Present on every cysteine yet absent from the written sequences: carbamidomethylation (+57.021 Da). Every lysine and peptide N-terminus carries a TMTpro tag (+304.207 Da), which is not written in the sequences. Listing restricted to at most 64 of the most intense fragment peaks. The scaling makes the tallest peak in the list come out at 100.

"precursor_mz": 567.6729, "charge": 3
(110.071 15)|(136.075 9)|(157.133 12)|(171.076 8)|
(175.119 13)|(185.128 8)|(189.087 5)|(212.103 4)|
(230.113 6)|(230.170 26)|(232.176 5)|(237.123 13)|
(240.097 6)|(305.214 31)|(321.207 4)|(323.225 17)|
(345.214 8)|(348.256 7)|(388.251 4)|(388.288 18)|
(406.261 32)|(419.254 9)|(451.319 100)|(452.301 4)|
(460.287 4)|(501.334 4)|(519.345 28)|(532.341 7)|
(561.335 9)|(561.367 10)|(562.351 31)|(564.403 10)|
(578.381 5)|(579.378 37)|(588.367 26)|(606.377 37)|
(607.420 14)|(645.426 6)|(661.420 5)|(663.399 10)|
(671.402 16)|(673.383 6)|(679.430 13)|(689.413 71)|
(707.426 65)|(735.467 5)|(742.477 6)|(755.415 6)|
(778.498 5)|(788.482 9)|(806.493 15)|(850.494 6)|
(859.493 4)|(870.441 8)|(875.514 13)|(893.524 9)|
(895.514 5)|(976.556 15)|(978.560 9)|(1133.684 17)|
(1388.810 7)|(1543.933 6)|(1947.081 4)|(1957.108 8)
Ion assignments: 451.32 is y1 +K | 579.38 is y2 +Q | 895.51 is y5 +SQT | 406.26 is b1 +T | 519.35 is b2 +L | 606.38 is b3 +S | 707.43 is b4 +T | 806.49 is b5 +V | 893.52 is b6 +S | 561.37 is y2-H2O | 562.35 is y2-NH3 | 663.40 is y3-NH3 | 501.33 is b2-H2O | 588.37 is b3-H2O | 689.41 is b4-H2O | 788.48 is b5-H2O | 875.51 is b6-H2O | 578.38 is a3 | 679.43 is a4 | 778.50 is a5 | 171.08 is int ST-H2O | 189.09 is int ST | 212.10 is int QT-H2O | 230.11 is int QT | 305.21 is tag ion
Call: TLSTVSQTQK
P(correct): 0.40
Other possibilities: TLSTVSTQQK 0.35
The order of two neighbouring residues is in doubt.
Precursor neutral mass: 1699.997 Da

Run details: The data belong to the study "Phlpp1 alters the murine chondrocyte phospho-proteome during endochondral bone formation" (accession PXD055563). The sample analysed here came from Mus musculus. Experimental condition: material: chondrocytes; extract: total protein (unenriched); fraction: 11. Enzyme used for proteolysis: trypsin. What were the spectra measured on? Orbitrap Fusion Lumos.